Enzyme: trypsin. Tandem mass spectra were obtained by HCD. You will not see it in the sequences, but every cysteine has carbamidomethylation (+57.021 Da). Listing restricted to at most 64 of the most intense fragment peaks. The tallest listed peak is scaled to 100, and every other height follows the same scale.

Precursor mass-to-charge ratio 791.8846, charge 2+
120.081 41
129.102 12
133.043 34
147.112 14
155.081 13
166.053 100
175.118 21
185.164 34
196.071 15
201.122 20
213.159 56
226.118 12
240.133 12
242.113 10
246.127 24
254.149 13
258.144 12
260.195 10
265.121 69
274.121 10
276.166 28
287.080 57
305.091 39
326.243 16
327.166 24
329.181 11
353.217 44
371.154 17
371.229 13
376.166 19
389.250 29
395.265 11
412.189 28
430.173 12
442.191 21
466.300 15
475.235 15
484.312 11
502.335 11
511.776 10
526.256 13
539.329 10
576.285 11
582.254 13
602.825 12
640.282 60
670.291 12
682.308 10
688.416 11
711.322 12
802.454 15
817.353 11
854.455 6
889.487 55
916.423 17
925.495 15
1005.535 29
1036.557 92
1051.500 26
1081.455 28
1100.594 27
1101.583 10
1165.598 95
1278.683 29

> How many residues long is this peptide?
Peptide length = 13 residues.

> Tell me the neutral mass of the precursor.
From (m/z − 1.00728) × 2 we get 1581.755 Da.

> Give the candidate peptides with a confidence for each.
GSCIEFSNWIITR
Estimated confidence: high, 99%

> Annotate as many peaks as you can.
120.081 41 Imm-F
129.102 12 n/a
133.043 34 Imm-C(cam)
147.112 14 n/a
155.081 13 n/a
166.053 100 n/a
175.118 21 y1
185.164 34 n/a
196.071 15 n/a
201.122 20 n/a
213.159 56 n/a
226.118 12 n/a
240.133 12 n/a
242.113 10 n/a
246.127 24 n/a
254.149 13 n/a
258.144 12 n/a
260.195 10 n/a
265.121 69 n/a
274.121 10 n/a
276.166 28 y2
287.080 57 b3-H2O
305.091 39 b3
326.243 16 n/a
327.166 24 n/a
329.181 11 n/a
353.217 44 n/a
371.154 17 n/a
371.229 13 n/a
376.166 19 n/a
389.250 29 y3
395.265 11 n/a
412.189 28 n/a
430.173 12 n/a
442.191 21 n/a
466.300 15 n/a
475.235 15 n/a
484.312 11 n/a
502.335 11 y4
511.776 10 n/a
526.256 13 n/a
539.329 10 n/a
576.285 11 n/a
582.254 13 n/a
602.825 12 n/a
640.282 60 n/a
670.291 12 n/a
682.308 10 n/a
688.416 11 y5
711.322 12 n/a
802.454 15 y6
817.353 11 n/a
854.455 6 n/a
889.487 55 y7
916.423 17 n/a
925.495 15 n/a
1005.535 29 n/a
1036.557 92 y8
1051.500 26 n/a
1081.455 28 n/a
1100.594 27 n/a
1101.583 10 n/a
1165.598 95 y9
1278.683 29 y10

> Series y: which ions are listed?
y1, y2, y3, y4, y5, y6, y7, y8, y9 and y10.